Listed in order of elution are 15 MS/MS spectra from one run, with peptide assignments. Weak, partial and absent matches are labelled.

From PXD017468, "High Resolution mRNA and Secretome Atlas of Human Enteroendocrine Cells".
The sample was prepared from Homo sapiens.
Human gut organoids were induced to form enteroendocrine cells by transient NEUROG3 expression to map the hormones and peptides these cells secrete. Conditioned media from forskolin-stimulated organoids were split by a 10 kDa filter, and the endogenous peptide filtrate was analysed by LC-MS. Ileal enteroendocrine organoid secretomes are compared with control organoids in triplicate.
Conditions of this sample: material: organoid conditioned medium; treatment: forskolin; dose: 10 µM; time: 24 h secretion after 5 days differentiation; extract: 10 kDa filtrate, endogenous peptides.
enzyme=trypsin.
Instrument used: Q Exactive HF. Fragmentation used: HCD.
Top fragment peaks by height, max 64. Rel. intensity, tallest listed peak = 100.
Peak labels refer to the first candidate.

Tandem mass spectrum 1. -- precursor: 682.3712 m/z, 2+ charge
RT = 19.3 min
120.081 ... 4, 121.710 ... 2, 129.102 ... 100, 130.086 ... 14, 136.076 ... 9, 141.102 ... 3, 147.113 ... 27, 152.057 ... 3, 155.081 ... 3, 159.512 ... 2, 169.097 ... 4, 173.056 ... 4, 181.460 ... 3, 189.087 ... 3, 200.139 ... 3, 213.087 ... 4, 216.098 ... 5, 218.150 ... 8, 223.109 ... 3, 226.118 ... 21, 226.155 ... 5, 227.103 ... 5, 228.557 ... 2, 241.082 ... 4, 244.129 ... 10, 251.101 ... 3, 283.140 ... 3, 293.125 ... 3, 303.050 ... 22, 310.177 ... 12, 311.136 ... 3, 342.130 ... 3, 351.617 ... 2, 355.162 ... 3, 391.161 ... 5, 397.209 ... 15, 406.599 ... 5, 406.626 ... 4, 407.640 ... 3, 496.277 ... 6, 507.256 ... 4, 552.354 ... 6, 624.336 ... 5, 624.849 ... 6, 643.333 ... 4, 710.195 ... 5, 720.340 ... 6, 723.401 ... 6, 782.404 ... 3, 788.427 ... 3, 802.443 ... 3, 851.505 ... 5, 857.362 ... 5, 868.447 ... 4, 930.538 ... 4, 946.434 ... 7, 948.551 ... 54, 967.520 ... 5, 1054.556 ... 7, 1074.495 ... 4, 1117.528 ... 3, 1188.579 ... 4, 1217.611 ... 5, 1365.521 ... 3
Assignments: 147.113 y1, 310.177 y2, 397.209 y3, 496.277 y4, 624.336 y5, 723.401 y6, 851.505 y7, 948.551 y8, 624.849 y11^2, 173.056 b2, 868.447 b8, 967.520 b9, 1054.556 b10, 1217.611 b11, 129.102 y1-H2O, 130.086 y1-NH3, 930.538 y8-H2O, 552.354 int PKVQV, 136.076 Imm-Y
Potential peptides:
1. DGDKPKVQVSYK: very likely, 90%
Precursor mass error: +9.9 ppm
Share of listed intensity explained: 58%
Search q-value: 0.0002
Source protein: Heat shock 70 kDa protein 1A (HSPA1A, P0DMV8)
Residues: 97-108
Protein's organism: Homo sapiens

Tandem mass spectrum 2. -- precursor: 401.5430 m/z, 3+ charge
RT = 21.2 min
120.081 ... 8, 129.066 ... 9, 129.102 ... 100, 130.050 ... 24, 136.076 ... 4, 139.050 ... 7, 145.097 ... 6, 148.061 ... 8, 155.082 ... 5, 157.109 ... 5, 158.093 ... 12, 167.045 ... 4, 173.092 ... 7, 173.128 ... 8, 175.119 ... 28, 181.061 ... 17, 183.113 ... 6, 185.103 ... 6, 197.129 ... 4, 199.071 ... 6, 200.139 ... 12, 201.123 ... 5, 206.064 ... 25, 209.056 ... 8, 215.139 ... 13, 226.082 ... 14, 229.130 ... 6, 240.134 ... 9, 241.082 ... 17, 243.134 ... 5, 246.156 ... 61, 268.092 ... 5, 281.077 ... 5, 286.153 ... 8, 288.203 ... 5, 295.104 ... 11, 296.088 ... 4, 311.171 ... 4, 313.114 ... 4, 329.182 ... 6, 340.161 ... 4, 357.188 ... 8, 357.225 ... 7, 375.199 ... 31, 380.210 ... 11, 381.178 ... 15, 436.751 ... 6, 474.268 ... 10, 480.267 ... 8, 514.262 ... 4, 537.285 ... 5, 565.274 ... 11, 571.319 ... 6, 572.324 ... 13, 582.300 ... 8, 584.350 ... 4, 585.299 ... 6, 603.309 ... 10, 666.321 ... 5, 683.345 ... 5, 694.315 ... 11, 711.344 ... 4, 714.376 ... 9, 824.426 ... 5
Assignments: 175.119 y1, 246.156 y2, 375.199 y3, 474.268 y4, 603.309 y5, 380.210 y6^2, 436.751 y7^2, 480.267 y8^2, 537.285 y9^2, 157.109 y1-H2O, 158.093 y1-NH3, 229.130 y2-NH3, 357.188 y3-H2O, 585.299 y5-H2O, 226.082 b2-H2O, 313.114 b3-H2O, 582.300 b5-H2O, 711.344 b6-H2O, 357.225 int SLR, 514.262 int REVE
Potential peptides:
1. ENSLREVEAR: near certain, 99%
Precursor mass error: +1.7 ppm
Share of listed intensity explained: 35%
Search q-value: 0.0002
Source protein: Keratin, type I cytoskeletal 18 (KRT18, P05783)
Residues: 321-330
Protein's organism: Homo sapiens

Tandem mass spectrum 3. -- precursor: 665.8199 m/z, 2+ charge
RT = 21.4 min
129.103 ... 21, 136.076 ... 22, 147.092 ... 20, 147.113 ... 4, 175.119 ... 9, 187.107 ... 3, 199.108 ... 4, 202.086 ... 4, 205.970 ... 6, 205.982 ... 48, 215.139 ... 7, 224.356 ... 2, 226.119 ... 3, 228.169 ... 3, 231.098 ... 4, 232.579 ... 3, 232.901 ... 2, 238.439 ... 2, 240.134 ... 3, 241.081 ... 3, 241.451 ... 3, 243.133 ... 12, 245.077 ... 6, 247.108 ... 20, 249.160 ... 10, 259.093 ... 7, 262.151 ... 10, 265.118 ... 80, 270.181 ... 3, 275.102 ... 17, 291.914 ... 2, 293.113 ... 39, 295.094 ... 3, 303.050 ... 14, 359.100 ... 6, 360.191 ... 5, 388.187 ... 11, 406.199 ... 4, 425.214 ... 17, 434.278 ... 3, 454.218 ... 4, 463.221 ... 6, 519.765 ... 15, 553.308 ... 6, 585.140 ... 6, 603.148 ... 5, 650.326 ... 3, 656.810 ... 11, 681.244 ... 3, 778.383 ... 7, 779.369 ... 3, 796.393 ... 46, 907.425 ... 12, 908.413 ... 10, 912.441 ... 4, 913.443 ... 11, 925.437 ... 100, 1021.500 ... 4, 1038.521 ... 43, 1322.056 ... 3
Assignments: 175.119 y1, 262.151 y2, 425.214 y3, 553.308 y4, 796.393 y6, 925.437 y7, 463.221 y7^2, 1038.521 y8, 519.765 y8^2, 293.113 b2, 406.199 b3, 650.326 y5-NH3, 778.383 y6-H2O, 779.369 y6-NH3, 907.425 y7-H2O, 908.413 y7-NH3, 454.218 y7-H2O^2, 1021.500 y8-NH3, 275.102 b2-H2O, 388.187 b3-H2O, 265.118 a2, 656.810 precursor-H2O^2, 215.139 int IE-CO, 231.098 int EE-CO, 241.081 int EE-H2O, 243.133 int IE, 259.093 int EE, 136.076 Imm-Y
Potential peptides:
1. EYIEENKYSR: near certain, 99%
Precursor mass error: +3.9 ppm
Share of listed intensity explained: 68%
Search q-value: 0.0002
Source protein: Heterogeneous nuclear ribonucleoprotein U (HNRNPU, Q00839)
Residues: 259-268
Protein's organism: Homo sapiens

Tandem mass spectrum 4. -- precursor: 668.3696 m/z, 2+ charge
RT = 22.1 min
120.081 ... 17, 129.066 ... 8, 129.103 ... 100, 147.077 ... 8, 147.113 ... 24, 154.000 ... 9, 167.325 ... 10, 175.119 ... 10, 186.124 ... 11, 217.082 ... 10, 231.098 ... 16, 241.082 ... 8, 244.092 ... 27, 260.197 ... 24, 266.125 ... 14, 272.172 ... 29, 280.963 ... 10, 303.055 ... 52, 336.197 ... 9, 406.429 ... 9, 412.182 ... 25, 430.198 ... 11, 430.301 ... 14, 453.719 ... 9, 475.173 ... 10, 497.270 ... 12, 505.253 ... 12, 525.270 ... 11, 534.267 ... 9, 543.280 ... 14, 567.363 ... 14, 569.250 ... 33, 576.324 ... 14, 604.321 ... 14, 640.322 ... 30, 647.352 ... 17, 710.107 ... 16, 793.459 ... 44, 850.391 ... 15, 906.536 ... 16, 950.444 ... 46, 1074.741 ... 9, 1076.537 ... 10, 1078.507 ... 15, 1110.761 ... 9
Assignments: 147.113 y1, 260.197 y2, 430.301 y4, 567.363 y5, 793.459 y7, 906.536 y8, 430.198 b4, 543.280 b5, 640.322 b6, 453.719 b8^2, 1076.537 b10, 129.103 y1-H2O, 412.182 b4-H2O, 525.270 b5-H2O, 534.267 int PEHAV, 647.352 int PEHAVL
Potential peptides:
1. EGKDLPEHAVLK: near certain, 99%
Precursor mass error: +3.9 ppm
Share of listed intensity explained: 45%
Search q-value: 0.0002
Source protein: Heterogeneous nuclear ribonucleoprotein U (HNRNPU, Q00839)
Residues: 624-635
Protein's organism: Homo sapiens

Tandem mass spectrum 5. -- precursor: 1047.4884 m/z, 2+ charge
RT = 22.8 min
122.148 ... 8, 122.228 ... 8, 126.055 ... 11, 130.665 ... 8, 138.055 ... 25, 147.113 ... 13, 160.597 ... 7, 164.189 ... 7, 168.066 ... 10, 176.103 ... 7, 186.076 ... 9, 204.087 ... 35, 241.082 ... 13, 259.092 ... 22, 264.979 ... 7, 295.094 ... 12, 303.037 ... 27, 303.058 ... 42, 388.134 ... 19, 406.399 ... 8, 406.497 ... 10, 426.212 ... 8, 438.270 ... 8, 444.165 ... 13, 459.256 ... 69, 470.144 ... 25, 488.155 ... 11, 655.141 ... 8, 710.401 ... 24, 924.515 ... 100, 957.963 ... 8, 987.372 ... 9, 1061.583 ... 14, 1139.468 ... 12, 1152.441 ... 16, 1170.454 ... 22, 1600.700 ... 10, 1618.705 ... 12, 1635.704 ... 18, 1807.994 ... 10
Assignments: 147.113 y1, 459.256 y4, 924.515 y9, 1061.583 y10, 259.092 b2, 388.134 b3, 1170.454 b10, 1635.704 b15, 241.082 b2-H2O, 1152.441 b10-H2O
Potential peptides:
1. EEEEEATNTHPPASLPSQK: very likely, 90%
Precursor mass error: +3.5 ppm
Share of listed intensity explained: 43%
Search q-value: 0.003
Source protein: Chromogranin-A (CHGA, P10645)
Residues: 175-193
Protein's organism: Homo sapiens

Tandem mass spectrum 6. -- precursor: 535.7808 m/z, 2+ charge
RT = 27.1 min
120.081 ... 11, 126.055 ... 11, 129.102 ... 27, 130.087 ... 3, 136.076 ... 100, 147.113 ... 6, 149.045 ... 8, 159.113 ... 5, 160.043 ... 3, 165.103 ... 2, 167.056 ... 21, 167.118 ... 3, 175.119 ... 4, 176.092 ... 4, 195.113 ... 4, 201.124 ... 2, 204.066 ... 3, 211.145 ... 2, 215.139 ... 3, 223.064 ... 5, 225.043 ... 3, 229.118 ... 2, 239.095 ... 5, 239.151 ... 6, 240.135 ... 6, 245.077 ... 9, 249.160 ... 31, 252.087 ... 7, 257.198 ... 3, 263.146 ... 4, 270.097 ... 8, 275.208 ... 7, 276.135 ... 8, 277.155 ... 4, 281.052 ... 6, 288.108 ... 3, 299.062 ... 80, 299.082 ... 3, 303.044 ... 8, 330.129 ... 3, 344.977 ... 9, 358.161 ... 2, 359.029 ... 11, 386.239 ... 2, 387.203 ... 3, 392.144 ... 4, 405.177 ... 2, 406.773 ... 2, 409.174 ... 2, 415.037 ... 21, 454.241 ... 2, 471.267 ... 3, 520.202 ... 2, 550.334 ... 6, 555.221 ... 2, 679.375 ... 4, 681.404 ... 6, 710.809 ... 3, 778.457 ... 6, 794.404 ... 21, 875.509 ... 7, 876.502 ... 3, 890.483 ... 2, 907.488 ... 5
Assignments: 147.113 y1, 275.208 y2, 550.334 y4, 679.375 y5, 794.404 y6, 907.488 y7, 277.155 b2, 129.102 y1-H2O, 130.087 y1-NH3, 257.198 y2-H2O, 386.239 y3-NH3, 249.160 a2, 358.161 int LDE, 392.144 int DEF, 405.177 int EFQ, 520.202 int DEFQ, 120.081 Imm-F, 136.076 Imm-Y
Potential peptides:
1. YLDEFQKK: very likely, 95%
Precursor mass error: +2.5 ppm
Share of listed intensity explained: 43%
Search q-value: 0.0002
Source protein: Apolipoprotein A-I (APOA1, P15497)
Residues: 123-130
Protein's organism: Bos taurus

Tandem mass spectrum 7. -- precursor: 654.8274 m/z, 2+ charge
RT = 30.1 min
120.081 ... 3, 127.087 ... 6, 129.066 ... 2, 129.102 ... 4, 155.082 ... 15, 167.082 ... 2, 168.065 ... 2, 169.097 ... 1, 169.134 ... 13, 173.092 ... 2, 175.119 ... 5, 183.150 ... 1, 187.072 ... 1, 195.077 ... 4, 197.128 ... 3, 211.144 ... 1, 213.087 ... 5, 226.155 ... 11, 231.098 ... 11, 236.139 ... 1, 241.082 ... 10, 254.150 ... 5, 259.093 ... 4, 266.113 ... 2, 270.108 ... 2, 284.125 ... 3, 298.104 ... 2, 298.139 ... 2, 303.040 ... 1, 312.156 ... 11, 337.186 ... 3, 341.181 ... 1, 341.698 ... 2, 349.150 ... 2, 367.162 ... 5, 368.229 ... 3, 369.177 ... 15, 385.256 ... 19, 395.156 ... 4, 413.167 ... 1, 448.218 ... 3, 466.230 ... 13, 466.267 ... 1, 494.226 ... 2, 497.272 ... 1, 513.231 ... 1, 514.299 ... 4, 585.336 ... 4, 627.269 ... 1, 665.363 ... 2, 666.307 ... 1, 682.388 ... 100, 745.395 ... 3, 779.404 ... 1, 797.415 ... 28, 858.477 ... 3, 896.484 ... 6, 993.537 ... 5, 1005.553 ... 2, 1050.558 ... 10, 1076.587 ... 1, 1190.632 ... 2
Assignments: 175.119 y1, 385.256 y3, 514.299 y4, 585.336 y5, 682.388 y6, 341.698 y6^2, 797.415 y7, 896.484 y8, 993.537 y9, 497.272 y9^2, 1050.558 y10, 259.093 b2, 413.167 b4, 368.229 y3-NH3, 665.363 y6-NH3, 779.404 y7-H2O, 241.082 b2-H2O, 298.104 b3-H2O, 395.156 b4-H2O, 494.226 b5-H2O, 231.098 a2, 127.087 int GP-CO, 155.082 int GP, 169.097 int PA, 169.134 int PV-CO, 183.150 int PI-CO, 187.072 int EG, 197.128 int PV, 211.144 int PI, 213.087 int DP, 254.150 int GPV, 266.113 int EGP-H2O, 284.125 int EGP, 298.139 int PAE, 312.156 int PVD, 369.177 int GPVD
Potential peptides:
1. EEGPVDPAEPIR: near certain, 99%
Precursor mass error: +3.4 ppm
Share of listed intensity explained: 80%
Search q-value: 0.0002
Source protein: Promotilin (MLN, P12872)
Residues: 59-70
Protein's organism: Homo sapiens

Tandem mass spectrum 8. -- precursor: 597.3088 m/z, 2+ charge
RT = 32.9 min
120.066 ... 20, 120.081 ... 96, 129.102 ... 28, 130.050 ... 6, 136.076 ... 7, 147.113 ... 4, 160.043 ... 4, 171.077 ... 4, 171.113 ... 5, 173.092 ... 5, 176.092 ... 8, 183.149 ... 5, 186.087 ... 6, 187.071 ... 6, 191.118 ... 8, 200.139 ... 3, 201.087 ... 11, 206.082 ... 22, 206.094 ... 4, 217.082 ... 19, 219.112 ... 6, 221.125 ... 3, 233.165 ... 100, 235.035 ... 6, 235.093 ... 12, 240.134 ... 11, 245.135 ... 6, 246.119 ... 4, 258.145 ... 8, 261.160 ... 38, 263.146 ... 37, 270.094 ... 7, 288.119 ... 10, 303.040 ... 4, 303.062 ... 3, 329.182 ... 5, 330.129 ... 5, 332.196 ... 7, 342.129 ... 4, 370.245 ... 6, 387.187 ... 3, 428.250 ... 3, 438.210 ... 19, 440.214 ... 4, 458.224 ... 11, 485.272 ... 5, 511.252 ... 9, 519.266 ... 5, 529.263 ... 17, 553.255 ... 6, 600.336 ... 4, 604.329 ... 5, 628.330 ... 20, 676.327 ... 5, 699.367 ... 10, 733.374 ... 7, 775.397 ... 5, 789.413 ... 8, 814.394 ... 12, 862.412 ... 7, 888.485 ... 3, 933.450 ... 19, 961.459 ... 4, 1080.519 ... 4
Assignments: 120.066 y1, 235.093 y2, 604.329 y6, 733.374 y7, 862.412 y8, 933.450 y9, 1080.519 y10, 261.160 b2, 332.196 b3, 789.413 b7, 888.485 b8, 217.082 y2-H2O, 288.119 y3-H2O, 387.187 y4-H2O, 458.224 y5-H2O, 529.263 b10-NH3^2, 233.165 a2, 171.113 int AV, 173.092 int AE-CO, 187.071 int AD, 191.118 int FA-CO, 200.139 int KA, 201.087 int AE, 219.112 int FA, 240.134 int EK-H2O, 258.145 int EK, 329.182 int EKA, 330.129 int AEE, 370.245 int KAVA, 428.250 int EKAV, 120.081 Imm-F
Potential peptides:
1. LFAEEKAVADT: near certain, 99%
Precursor mass error: +4.6 ppm
Share of listed intensity explained: 62%
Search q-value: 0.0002
Source protein: Polymeric immunoglobulin receptor (PIGR, P01833)
Residues: 604-614
Protein's organism: Homo sapiens

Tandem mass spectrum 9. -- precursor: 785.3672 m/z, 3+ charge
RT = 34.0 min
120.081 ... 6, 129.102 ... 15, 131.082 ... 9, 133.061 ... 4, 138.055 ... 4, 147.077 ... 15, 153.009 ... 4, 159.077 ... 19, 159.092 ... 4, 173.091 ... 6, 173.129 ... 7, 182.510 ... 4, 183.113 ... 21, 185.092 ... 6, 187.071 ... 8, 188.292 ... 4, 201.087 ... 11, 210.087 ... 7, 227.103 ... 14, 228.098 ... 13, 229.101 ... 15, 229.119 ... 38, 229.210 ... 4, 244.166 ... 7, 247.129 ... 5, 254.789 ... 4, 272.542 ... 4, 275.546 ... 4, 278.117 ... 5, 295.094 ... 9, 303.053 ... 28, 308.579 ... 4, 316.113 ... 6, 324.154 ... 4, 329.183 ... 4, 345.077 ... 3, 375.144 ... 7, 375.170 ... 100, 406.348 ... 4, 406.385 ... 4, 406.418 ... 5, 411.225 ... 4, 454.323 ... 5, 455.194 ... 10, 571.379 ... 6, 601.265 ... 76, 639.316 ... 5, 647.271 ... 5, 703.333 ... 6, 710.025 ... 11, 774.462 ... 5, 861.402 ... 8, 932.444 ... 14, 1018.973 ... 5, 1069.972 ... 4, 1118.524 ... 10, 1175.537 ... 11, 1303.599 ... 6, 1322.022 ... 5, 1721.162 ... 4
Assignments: 247.129 y2, 1018.973 y18^2, 159.077 b2, 703.333 b7, 932.444 b9, 1118.524 b10, 1175.537 b11, 1303.599 b12, 229.119 y2-H2O, 228.098 b3-H2O, 131.082 a2, 316.113 int DAE, 159.092 Imm-W
Potential peptides:
1. ASSATERTQWGQKSDSSLDAEV via the M+1 peak: likely, 80%
2. ASSATERTQWGQ(+0.98)KSDSSLDAEV: long shot, 10%
The extra dalton could be deamidation or an isotope peak.
Source protein: Ladinin-1 (LAD1, O00515)
Residues: 496-517
Protein's organism: Homo sapiens

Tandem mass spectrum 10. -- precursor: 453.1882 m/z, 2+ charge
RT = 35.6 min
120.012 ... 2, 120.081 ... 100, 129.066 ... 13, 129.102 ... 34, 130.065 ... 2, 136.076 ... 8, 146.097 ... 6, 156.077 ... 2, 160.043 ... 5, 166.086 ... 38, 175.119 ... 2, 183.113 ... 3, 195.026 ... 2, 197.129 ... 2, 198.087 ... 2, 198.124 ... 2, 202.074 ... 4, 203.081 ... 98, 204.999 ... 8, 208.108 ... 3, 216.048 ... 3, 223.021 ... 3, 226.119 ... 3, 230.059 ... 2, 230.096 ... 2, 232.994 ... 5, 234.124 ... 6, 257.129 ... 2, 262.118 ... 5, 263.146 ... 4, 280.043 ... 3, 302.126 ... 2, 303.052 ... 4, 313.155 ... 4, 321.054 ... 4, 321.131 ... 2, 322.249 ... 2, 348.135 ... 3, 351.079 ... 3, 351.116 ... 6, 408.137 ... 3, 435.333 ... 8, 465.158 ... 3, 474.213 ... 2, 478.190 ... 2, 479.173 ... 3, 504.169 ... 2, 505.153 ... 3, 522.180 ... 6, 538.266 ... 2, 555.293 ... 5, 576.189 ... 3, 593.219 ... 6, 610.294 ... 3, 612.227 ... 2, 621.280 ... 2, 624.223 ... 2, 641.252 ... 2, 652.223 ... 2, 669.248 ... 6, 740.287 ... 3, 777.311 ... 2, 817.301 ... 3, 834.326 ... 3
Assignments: none
Potential peptides: no reliable match

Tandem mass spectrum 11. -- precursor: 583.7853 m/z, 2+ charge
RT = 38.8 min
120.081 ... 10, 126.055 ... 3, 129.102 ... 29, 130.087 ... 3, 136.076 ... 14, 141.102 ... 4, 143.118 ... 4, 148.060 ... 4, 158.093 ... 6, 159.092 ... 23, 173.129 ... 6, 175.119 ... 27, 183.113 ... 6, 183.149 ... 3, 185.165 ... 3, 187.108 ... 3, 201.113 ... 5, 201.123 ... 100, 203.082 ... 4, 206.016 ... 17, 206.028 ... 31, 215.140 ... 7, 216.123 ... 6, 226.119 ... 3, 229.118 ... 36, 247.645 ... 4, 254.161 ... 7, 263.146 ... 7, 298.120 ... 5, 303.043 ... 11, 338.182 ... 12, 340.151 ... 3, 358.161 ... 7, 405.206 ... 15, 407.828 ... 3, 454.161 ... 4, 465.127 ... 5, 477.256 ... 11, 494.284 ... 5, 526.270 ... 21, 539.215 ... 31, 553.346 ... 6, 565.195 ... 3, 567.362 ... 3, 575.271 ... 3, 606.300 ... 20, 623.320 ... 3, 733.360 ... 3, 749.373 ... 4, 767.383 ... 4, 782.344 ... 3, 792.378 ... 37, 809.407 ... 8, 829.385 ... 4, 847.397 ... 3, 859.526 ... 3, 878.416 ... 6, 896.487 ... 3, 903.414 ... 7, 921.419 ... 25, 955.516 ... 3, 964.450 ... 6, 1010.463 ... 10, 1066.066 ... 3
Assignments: 175.119 y1, 338.182 y2, 494.284 y3, 809.407 y5, 405.206 y5^2, 526.270 y7^2, 229.118 b2, 358.161 b3, 829.385 b6, 158.093 y1-NH3, 477.256 y3-NH3, 606.300 y4-NH3, 792.378 y5-NH3, 921.419 y6-NH3, 340.151 b3-H2O, 201.123 a2, 575.271 precursor-NH3^2, 136.076 Imm-Y, 159.092 Imm-W
Potential peptides:
1. DLEWERYR: near certain, 99%
Precursor mass error: +3.8 ppm
Share of listed intensity explained: 56%
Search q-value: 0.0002
Source protein: Secretogranin-1 (CHGB, P05060)
Residues: 356-363
Protein's organism: Homo sapiens

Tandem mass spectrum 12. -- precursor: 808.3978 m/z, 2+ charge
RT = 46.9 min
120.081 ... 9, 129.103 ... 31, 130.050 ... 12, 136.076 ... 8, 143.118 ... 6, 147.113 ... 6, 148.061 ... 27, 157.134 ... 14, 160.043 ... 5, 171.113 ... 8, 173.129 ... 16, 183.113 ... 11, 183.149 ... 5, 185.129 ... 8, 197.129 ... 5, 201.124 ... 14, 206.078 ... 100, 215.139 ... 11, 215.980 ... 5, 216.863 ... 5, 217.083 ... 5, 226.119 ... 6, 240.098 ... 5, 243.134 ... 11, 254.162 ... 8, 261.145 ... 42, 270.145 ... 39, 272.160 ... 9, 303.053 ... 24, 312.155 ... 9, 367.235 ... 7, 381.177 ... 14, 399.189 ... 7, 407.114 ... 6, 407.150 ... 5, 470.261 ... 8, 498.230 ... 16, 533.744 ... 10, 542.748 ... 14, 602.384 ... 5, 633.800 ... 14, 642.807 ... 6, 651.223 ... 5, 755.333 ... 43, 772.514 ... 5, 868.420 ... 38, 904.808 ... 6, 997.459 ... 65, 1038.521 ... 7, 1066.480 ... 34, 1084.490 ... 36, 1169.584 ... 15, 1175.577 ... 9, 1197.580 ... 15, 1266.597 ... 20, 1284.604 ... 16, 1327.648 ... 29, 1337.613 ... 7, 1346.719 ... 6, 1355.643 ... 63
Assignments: 148.061 y1, 261.145 y2, 254.162 b2, 498.230 b4, 755.333 b6, 868.420 b7, 997.459 b8, 1084.490 b9, 542.748 b9^2, 1197.580 b10, 1284.604 b11, 642.807 b11^2, 1355.643 b12, 130.050 y1-H2O, 243.134 y2-H2O, 1066.480 b9-H2O, 533.744 b9-H2O^2, 1266.597 b11-H2O, 633.800 b11-H2O^2, 1169.584 a10, 1327.648 a12, 157.134 int AI-CO, 173.129 int SL-CO, 183.113 int SL-H2O, 185.129 int AI, 201.124 int SL, 217.083 int ES, 272.160 int LSA
Potential peptides:
1. RPEDQELESLSAIE: near certain, 99%
Precursor mass error: +4.5 ppm
Share of listed intensity explained: 61%
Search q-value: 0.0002
Source protein: Chromogranin-A (CHGA, P10645)
Residues: 428-441
Protein's organism: Homo sapiens

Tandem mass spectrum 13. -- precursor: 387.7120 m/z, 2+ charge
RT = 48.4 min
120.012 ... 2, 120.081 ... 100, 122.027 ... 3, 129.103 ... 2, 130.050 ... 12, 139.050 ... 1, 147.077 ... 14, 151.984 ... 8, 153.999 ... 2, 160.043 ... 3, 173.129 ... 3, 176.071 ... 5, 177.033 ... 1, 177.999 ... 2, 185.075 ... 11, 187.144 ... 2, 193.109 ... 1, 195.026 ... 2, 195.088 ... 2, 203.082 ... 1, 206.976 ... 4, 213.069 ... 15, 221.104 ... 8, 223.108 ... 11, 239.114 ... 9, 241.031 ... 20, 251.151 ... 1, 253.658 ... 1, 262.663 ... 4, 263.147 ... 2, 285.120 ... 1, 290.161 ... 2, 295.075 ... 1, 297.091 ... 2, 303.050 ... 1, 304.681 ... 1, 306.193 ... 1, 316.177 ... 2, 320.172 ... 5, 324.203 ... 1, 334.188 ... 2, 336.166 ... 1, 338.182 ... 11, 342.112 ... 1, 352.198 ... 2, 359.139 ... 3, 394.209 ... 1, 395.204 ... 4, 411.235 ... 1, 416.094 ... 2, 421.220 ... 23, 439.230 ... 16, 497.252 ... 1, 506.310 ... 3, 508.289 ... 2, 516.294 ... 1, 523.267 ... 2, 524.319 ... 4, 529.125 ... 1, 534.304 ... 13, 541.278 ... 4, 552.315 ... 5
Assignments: 223.108 y2, 338.182 b3, 439.230 b4, 552.315 b5, 320.172 b3-H2O, 421.220 b4-H2O, 534.304 b5-H2O, 173.129 a2, 411.235 a4, 524.319 a5, 221.104 int HT-H2O, 239.114 int HT, 251.151 int LH, 334.188 int LHT-H2O, 352.198 int LHT, 120.081 Imm-F
Potential peptides:
1. SLHTLFG: likely, 65%

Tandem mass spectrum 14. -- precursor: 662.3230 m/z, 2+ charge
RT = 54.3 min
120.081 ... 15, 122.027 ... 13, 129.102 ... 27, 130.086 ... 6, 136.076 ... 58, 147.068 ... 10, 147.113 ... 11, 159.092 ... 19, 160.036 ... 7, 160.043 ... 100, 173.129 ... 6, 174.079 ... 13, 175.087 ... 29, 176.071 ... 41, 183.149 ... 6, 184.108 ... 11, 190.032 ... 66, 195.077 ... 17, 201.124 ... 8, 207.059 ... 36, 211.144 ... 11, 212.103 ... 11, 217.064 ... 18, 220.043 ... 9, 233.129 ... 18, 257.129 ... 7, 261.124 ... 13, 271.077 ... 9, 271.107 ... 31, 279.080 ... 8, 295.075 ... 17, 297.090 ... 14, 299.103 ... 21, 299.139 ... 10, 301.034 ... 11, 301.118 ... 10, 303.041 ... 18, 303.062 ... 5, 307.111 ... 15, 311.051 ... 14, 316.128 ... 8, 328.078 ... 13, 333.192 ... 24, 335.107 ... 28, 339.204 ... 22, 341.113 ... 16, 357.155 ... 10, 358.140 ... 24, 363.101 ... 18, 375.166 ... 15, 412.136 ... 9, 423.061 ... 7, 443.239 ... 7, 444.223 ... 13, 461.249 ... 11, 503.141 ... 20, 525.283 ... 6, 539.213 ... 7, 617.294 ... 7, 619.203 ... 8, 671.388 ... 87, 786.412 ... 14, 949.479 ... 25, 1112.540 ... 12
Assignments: 147.113 y1, 333.192 y2, 461.249 y3, 671.388 y5, 786.412 y6, 949.479 y7, 1112.540 y8, 212.103 b2, 375.166 b3, 129.102 y1-H2O, 130.086 y1-NH3, 443.239 y3-H2O, 444.223 y3-NH3, 195.077 b2-NH3, 357.155 b3-H2O, 358.140 b3-NH3, 184.108 a2, 339.204 int PLQ, 525.283 int PLQW, 539.213 int PYYD, 136.076 Imm-Y, 159.092 Imm-W
Potential peptides:
1. NPYYDPLQWK: near certain, 99%
Precursor mass error: +1.4 ppm
Share of listed intensity explained: 37%
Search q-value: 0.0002
Source protein: Secretogranin-1 (CHGB, P05060)
Residues: 523-532
Protein's organism: Homo sapiens

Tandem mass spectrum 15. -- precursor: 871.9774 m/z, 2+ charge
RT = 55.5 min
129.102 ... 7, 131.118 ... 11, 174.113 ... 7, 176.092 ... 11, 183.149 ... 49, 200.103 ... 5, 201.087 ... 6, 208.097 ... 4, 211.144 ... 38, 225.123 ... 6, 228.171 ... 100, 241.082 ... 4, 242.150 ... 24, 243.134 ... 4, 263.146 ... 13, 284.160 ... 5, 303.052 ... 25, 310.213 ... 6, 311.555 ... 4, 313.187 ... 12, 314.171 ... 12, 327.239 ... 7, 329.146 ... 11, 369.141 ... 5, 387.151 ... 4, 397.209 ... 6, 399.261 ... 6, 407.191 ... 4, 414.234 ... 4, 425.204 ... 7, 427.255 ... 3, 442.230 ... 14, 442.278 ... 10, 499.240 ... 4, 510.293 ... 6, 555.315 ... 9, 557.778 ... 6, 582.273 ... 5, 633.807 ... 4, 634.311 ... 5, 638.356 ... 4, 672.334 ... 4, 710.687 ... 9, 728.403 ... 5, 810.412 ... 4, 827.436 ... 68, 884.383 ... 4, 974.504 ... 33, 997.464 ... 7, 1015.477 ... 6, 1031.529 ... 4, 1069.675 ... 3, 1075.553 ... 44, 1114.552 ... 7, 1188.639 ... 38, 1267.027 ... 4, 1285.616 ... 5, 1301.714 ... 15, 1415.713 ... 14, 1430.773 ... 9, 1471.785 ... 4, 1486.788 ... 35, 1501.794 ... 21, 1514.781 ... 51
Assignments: 442.278 y4, 827.436 y8, 974.504 y9, 1075.553 y10, 1188.639 y11, 1301.714 y12, 1430.773 y13, 1501.794 y14, 242.150 b2, 313.187 b3, 442.230 b4, 555.315 b5, 810.412 y8-NH3, 225.123 b2-NH3, 425.204 b4-NH3, 414.234 a4, 314.171 int AEL, 329.146 int QAE, 427.255 int AELL
Potential peptides:
1. IQAELLTFPNSSPGLR: near certain, 99%
Precursor mass error: +2.3 ppm
Share of listed intensity explained: 40%
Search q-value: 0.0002
Source protein: Cadherin-1 (CDH1, P12830)
Residues: 135-150
Protein's organism: Homo sapiens